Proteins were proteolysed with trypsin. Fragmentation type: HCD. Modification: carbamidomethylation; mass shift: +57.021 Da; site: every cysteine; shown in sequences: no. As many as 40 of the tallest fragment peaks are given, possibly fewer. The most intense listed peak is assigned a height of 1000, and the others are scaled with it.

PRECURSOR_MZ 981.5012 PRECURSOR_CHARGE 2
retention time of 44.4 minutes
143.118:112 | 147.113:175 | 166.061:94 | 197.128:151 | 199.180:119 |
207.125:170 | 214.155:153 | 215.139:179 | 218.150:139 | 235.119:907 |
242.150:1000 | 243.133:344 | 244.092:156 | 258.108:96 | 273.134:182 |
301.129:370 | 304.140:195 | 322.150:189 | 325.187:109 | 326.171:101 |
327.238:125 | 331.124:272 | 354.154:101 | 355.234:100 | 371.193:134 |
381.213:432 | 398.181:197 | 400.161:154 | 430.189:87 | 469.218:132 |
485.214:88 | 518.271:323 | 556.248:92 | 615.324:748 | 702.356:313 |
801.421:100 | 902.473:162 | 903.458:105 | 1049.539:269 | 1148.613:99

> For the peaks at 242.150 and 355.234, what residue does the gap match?
gap=113.084; residue=leucine or isoleucine (L/I); residue mass=113.084

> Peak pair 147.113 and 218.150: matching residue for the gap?
Gap: 71.037 | Match: alanine (A) | Residue mass: 71.037

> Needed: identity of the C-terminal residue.
Residue: lysine (K).

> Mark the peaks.
147.113 is y1 +K; 218.150 is y2 +A; 381.213 is y3 +Y; 518.271 is y4 +H; 615.324 is y5 +P; 702.356 is y6 +S; 801.421 is y7 +V; 902.473 is y8 +T; 1049.539 is y9 +F; 1148.613 is y10 +V; 242.150 is b3 +AGI; 355.234 is b4 +L; 214.155 is a3; 327.238 is a4; 207.125 is internal-PH-CO; 215.139 is internal-LE-CO; 235.119 is internal-PH; 243.133 is internal-LE; 244.092 is internal-DQ; 273.134 is internal-HY-CO; 301.129 is internal-HY; 304.140 is internal-SPH-H2O; 322.150 is internal-SPH; 331.124 is internal-SDQ; 398.181 is internal-PHY; 469.218 is internal-PHYA; 485.214 is internal-SPHY

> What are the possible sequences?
{"AGILESDQVFTVSPHYAK": "99%"}

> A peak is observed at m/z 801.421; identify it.
The identity of the m/z 801.421 peak is y7: the last 7 residues (VSPHYAK), charge 1+.

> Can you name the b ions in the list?
b3 and b4.

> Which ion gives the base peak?
The peak at m/z 242.150 belongs to b3, i.e. the first 3 residues (AGI), charge 1+.

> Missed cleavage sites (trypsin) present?
None present.